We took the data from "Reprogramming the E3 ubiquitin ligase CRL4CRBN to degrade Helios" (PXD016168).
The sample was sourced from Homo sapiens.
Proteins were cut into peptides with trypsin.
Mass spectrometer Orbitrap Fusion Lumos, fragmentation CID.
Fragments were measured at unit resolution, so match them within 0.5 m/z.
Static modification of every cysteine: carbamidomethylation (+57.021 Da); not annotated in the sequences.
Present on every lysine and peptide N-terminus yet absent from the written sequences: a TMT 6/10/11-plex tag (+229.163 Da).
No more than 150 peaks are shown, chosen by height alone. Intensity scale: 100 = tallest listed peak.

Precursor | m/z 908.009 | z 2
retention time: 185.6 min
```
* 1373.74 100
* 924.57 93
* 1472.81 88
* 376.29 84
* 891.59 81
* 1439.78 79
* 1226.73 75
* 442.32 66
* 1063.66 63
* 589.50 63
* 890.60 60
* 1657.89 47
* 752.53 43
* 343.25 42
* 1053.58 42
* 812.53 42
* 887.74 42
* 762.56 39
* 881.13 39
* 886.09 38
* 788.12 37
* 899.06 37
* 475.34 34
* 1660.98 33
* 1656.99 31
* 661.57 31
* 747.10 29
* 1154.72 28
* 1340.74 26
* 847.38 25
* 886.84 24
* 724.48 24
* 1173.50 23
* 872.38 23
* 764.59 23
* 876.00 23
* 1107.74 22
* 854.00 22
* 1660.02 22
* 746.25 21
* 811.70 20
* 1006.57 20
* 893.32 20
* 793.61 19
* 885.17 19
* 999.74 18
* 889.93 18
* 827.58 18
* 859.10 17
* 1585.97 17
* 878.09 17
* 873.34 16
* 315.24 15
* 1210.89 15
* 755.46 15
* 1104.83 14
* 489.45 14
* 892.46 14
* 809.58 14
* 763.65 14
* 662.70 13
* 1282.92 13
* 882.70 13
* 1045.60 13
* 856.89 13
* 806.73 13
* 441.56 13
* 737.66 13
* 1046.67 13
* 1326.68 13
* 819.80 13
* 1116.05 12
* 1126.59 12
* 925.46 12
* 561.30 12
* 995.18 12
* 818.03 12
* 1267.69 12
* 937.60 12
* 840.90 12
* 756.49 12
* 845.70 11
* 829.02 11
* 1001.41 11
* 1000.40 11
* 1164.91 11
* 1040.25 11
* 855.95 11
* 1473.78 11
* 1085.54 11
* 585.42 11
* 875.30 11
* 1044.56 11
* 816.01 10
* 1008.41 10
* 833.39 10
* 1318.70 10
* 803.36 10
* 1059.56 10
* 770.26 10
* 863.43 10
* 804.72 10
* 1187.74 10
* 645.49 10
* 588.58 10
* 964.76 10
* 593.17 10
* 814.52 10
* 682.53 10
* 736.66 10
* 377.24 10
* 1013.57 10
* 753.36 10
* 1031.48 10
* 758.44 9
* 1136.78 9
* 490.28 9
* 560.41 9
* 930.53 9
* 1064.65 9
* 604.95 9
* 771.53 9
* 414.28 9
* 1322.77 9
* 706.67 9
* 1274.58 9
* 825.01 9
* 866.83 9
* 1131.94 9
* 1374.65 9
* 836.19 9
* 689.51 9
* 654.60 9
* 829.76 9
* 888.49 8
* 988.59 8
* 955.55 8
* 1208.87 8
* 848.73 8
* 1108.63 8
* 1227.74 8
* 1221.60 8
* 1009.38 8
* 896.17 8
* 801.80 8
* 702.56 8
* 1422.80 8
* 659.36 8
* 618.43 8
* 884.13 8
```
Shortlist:
1. IVFYGDETWVK: 99%
PTMs: only the fixed ones
Formula: C82[13C]8H133N15[15N]2O22
Share of listed intensity explained: 44%
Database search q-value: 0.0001
From protein: GPI ethanolamine phosphate transferase 2, catalytic subunit (PIGG, Q5H8A4)
Location: 158-168
Organism: Homo sapiens
Measured neutral mass: 1814.003 Da
Stretches of unproven order: none
Fragment ions: 1373.74 y9, 924.57 b6, 1472.81 y10, 376.29 y1, 891.59 y5, 1439.78 b10, 1226.73 y8, 442.32 b2, 1063.66 y7, 589.50 b3, 752.53 b4, 343.25 b1, 1053.58 b7, 762.56 y4, 899.06 prec-H2O++, 475.34 y2, 661.57 y3, 1154.72 b8, 1340.74 b9, 724.48 a4, 1006.57 y6, 315.24 a1, 892.46 y5 13C, 809.58 b5, 763.65 y4 13C, 662.70 y3 13C, 1045.60 y7-H2O, 925.46 b6 13C, 1473.78 y10 13C, 377.24 y1 13C, 753.36 b4 13C, 1064.65 y7 13C, 414.28 a2, 1374.65 y9 13C, 988.59 y6-H2O, 1227.74 y8 13C, 1422.80 b10-NH3